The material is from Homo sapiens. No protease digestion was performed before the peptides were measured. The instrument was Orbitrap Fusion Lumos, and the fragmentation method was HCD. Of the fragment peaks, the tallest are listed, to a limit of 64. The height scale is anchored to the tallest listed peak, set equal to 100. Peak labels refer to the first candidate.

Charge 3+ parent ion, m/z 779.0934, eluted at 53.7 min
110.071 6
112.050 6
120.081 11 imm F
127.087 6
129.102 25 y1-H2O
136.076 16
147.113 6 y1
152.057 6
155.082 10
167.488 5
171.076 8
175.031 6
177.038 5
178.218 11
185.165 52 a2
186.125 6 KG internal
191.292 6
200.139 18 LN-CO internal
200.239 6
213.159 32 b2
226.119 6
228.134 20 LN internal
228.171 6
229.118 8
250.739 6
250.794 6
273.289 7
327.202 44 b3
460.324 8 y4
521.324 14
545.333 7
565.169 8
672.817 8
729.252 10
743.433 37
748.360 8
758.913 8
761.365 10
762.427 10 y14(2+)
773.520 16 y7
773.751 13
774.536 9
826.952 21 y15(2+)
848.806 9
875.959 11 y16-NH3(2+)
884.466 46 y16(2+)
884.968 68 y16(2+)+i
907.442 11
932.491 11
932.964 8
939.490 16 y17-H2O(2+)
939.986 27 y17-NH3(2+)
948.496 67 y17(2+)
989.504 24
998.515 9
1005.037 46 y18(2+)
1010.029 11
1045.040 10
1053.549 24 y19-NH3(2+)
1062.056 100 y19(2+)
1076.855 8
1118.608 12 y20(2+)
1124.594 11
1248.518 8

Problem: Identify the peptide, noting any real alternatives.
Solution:
#1 VLNLQDESFTRGSDSLIKGKK, probability 0.99

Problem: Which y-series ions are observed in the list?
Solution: y1, y4, y7, y14, y15, y16, y17, y18, y19 and y20.

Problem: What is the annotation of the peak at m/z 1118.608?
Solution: The peak at m/z 1118.608 is the ion y20(2+), which here means the last 20 residues (LNLQDESFTRGSDSLIKGKK), charge 2+.

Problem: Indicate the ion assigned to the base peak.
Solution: Peak at m/z 1062.056, assigned y19(2+): the last 19 residues (NLQDESFTRGSDSLIKGKK), charge 2+.

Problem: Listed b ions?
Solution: b2 and b3.